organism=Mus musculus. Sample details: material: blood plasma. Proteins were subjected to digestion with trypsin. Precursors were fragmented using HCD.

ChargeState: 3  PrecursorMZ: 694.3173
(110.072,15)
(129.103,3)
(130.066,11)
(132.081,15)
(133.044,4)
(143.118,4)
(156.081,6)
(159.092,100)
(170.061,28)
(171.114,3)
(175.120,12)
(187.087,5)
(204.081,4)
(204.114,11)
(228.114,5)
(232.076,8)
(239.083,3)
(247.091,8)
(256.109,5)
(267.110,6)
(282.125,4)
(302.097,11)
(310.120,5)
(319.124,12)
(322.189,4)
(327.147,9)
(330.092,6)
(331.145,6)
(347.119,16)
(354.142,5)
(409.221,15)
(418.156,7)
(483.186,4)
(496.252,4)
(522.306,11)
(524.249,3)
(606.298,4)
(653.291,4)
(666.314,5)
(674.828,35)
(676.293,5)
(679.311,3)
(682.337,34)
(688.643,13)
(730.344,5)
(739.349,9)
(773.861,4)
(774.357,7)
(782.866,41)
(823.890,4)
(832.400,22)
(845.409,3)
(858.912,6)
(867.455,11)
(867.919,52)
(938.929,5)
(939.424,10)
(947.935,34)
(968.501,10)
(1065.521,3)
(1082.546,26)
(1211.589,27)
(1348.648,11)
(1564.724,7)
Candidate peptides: {"WC(cam)AVSEHENTK(cam)C(cam)ISFR": "high, 90%"}
PTMs: carbamidomethylation on C2, carbamidomethylation on K11 and carbamidomethylation on C12
Elemental formula: C88H133N27O28S2
Monoisotopic mass: 2079.9255 Da
Precursor error: +2.2 ppm
Measured neutral mass: 2079.930 Da
Assigned peaks:
110.072,immonium H
133.044,immonium C(cam)
143.118,int AV-CO
159.092,immonium W
171.114,int AV
175.120,y1
204.081,int C(cam)A-CO
232.076,int C(cam)A
267.110,int EH
319.124,a2
322.189,y2
331.145,int C(cam)AV
347.119,b2
354.142,int SEH
409.221,y3
418.156,b3
483.186,int SEHE
522.306,y4
606.298,y9 2+
666.314,y10-NH3 2+
674.828,y10 2+
682.337,y5
688.643,precursor-NH3 3+
730.344,y11-H2O 2+
739.349,y11 2+
773.861,y12-H2O 2+
774.357,y12-NH3 2+
782.866,y12 2+
823.890,y13-NH3 2+
832.400,y13 2+
858.912,y14-H2O 2+
867.455,y6
867.919,y14 2+
938.929,y15-H2O 2+
939.424,y15-NH3 2+
947.935,y15 2+
968.501,y7
1065.521,y8-NH3
1082.546,y8
1211.589,y9
1348.648,y10
1564.724,y12